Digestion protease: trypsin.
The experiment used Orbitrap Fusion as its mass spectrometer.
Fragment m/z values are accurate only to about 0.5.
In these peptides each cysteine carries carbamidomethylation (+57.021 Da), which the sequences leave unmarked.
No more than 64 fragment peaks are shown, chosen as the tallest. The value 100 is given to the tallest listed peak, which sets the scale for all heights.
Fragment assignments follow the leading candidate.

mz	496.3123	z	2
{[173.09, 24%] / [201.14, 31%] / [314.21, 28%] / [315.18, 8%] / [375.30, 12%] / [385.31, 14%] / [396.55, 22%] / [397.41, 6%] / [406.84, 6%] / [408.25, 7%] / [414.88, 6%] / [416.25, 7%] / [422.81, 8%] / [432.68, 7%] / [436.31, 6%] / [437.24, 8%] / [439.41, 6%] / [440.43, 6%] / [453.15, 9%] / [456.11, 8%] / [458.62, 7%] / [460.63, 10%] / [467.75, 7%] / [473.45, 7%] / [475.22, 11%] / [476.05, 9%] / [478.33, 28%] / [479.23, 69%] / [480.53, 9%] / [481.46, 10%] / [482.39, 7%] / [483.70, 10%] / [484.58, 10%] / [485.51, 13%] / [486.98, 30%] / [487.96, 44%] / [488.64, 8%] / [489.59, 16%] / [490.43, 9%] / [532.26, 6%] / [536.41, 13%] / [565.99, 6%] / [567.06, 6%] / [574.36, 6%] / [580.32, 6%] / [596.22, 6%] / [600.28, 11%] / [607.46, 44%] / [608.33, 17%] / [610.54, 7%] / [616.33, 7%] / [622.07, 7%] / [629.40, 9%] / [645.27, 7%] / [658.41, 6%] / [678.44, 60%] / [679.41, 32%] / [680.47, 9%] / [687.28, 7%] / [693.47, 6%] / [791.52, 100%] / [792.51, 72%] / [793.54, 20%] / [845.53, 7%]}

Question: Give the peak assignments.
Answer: y4 at 536.41, y5 +A at 607.46, y6 +A at 678.44, y7 +I at 791.52, y7 2+ at 396.55, b2 +SL at 201.14, b3 +I at 314.21, b4 +A at 385.31, b8 at 845.53, a2 at 173.09, y5 isotope at 608.33, y6 isotope at 679.41

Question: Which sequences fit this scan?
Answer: SLIAAYLLK, 99%